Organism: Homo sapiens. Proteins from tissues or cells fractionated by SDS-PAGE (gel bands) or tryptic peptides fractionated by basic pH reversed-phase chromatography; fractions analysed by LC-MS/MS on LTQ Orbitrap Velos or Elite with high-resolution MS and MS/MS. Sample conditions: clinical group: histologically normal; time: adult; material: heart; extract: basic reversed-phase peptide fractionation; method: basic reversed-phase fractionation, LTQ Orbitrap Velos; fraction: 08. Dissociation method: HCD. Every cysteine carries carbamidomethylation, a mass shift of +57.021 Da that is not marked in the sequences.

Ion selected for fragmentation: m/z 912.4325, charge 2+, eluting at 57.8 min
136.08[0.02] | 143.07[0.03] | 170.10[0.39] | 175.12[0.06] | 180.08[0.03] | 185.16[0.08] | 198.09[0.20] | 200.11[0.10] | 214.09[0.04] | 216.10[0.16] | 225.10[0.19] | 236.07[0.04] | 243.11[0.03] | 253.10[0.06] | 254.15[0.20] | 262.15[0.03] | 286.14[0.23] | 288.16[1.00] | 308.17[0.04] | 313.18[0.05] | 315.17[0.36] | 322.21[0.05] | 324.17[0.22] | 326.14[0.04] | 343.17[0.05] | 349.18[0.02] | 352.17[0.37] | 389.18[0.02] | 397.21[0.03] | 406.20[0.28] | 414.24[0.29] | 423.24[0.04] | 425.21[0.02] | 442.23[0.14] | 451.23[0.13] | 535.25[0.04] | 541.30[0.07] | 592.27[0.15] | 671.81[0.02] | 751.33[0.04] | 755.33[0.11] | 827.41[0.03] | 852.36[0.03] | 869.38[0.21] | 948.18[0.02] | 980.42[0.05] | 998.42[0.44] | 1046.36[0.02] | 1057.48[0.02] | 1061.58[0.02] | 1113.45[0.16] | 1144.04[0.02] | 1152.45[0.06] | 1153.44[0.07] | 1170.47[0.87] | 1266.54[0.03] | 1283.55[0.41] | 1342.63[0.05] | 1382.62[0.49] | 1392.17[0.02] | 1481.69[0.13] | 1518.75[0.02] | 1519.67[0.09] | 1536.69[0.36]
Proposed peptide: RWVVIGDENYGEGSSR
How sure: highly likely, 90%
PTMs: none
Chemical formula: C78H118N24O27
Theoretical neutral mass: 1822.8598 Da
Mass error: -5.1 ppm
Cleavages seen: 14 of 15
Protein match: Aconitate hydratase, mitochondrial (ACO2, Q99798)
Location: 656-671
Organism: Homo sapiens
Identified fragments:
136.08[0.02] <immonium Y> | 143.07[0.03] <?> | 170.10[0.39] <?> | 175.12[0.06] <y(1)> | 180.08[0.03] <?> | 185.16[0.08] <?> | 198.09[0.20] <?> | 200.11[0.10] <?> | 214.09[0.04] <?> | 216.10[0.16] <?> | 225.10[0.19] <?> | 236.07[0.04] <?> | 243.11[0.03] <?> | 253.10[0.06] <?> | 254.15[0.20] <?> | 262.15[0.03] <y(2)> | 286.14[0.23] <?> | 288.16[1.00] <?> | 308.17[0.04] <?> | 313.18[0.05] <?> | 315.17[0.36] <?> | 322.21[0.05] <?> | 324.17[0.22] <?> | 326.14[0.04] <?> | 343.17[0.05] <?> | 349.18[0.02] <y(3)> | 352.17[0.37] <?> | 389.18[0.02] <y(4)-NH3> | 397.21[0.03] <?> | 406.20[0.28] <y(4)> | 414.24[0.29] <?> | 423.24[0.04] <?> | 425.21[0.02] <?> | 442.23[0.14] <?> | 451.23[0.13] <?> | 535.25[0.04] <y(5)> | 541.30[0.07] <?> | 592.27[0.15] <y(6)> | 671.81[0.02] <?> | 751.33[0.04] <?> | 755.33[0.11] <y(7)> | 827.41[0.03] <?> | 852.36[0.03] <y(8)-NH3> | 869.38[0.21] <y(8)> | 948.18[0.02] <?> | 980.42[0.05] <?> | 998.42[0.44] <y(9)> | 1046.36[0.02] <?> | 1057.48[0.02] <?> | 1061.58[0.02] <?> | 1113.45[0.16] <y(10)> | 1144.04[0.02] <?> | 1152.45[0.06] <y(11)-H2O> | 1153.44[0.07] <y(11)-NH3> | 1170.47[0.87] <y(11)> | 1266.54[0.03] <?> | 1283.55[0.41] <y(12)> | 1342.63[0.05] <?> | 1382.62[0.49] <y(13)> | 1392.17[0.02] <?> | 1481.69[0.13] <y(14)> | 1518.75[0.02] <?> | 1519.67[0.09] <?> | 1536.69[0.36] <?>